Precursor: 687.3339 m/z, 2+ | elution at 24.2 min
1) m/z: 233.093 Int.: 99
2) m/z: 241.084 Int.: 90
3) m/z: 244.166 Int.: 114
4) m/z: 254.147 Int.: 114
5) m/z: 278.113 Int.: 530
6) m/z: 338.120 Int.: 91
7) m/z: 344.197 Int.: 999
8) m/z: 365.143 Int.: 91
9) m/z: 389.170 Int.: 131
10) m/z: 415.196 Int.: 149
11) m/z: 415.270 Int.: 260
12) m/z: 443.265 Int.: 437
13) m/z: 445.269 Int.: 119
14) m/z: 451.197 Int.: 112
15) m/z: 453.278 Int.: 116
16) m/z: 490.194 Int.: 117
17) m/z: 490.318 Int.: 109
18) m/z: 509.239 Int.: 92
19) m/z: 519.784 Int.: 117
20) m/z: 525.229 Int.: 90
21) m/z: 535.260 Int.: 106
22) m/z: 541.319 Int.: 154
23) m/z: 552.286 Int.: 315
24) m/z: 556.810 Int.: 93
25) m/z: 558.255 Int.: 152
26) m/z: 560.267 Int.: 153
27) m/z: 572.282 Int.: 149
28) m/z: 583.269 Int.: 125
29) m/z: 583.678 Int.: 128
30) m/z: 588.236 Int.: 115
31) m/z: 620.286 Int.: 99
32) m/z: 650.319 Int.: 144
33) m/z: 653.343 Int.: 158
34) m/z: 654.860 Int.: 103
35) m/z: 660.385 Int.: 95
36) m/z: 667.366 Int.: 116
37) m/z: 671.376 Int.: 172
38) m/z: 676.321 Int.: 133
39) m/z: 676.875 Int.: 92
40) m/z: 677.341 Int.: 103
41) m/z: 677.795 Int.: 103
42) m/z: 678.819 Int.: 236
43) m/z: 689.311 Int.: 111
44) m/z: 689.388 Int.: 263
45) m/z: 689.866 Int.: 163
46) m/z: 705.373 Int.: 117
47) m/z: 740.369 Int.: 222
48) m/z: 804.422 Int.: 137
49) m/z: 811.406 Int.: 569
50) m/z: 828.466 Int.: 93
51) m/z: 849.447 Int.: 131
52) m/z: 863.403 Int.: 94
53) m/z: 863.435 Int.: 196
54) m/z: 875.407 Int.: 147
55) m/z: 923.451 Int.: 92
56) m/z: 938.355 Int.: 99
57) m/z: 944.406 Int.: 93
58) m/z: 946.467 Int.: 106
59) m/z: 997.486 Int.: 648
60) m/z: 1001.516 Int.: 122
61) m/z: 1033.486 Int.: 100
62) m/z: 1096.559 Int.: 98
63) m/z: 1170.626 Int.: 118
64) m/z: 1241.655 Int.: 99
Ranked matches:
- YNVWASTPHGNK (confidence 99%)
PTMs: none | Monoisotopic mass: 1372.6524 Da | Precursor error: +0.6 ppm | Bonds covered: 6 of 11 | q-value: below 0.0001 | Observed mass: 1372.653 Da
Peak annotations:
y5: 552.29
y6: 653.34
y7: 740.37
y8: 811.41
y9: 997.49
y10: 1096.56
b2: 278.11
y5-NH3: 535.26
prec-NH3++: 678.82

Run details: Sample origin: Arabidopsis thaliana. Experimental condition: extract: IgG bead affinity purification, in-gel tryptic digest. Protein cleavage by trypsin. The spectra were recorded on maXis.